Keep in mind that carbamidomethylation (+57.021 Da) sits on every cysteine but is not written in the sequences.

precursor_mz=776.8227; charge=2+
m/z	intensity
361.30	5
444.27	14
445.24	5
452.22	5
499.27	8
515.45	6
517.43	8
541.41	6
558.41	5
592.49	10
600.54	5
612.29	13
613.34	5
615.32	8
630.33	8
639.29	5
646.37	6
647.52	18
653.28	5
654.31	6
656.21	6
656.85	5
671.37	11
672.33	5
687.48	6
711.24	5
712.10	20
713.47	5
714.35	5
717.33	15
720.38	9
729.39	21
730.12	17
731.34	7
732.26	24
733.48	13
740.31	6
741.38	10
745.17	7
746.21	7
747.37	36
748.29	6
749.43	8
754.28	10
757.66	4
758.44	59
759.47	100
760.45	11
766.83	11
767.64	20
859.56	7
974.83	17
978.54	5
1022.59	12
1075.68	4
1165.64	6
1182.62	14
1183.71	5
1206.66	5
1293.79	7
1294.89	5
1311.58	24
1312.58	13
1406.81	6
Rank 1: IQECYEDHMAEK - 0.99
Modified residues: only the fixed ones; Theoretical neutral mass: 1551.6334 Da; Share of listed intensity explained: 18%; Bond coverage: 9 of 11; Protein match: Conserved domain protein (MXAN_3796, Q1D5U5); Position in protein: 68-79; Protein's organism: Myxococcus xanthus; Observed mass: 1551.631 Da
Fragment assignments: 615.32: y5 | 647.52: y10-H2O++ | 713.47: y6-NH3 | 720.38: y11++ | 859.56: y7 | 1022.59: y8 | 1075.68: b8 | 1165.64: y9-NH3 | 1182.62: y9 | 1183.71: y9 iso1 | 1206.66: b9 | 1311.58: y10 | 1312.58: y10 iso1 | 1406.81: b11

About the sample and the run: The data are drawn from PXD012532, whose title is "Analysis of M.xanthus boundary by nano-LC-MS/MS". Species sampled: Myxococcus xanthus DK 1622. Recorded for this sample: strain: DK1622; material: colony cells from interaction zone; medium: CTT agar (1.5%); pairing: wild type with wild type (non-boundary); genotype: wild type. Proteolysis: trypsin. Which instrument and fragmentation? LTQ Orbitrap Velos and CID. MS2 resolution: low (0.5 m/z tolerance).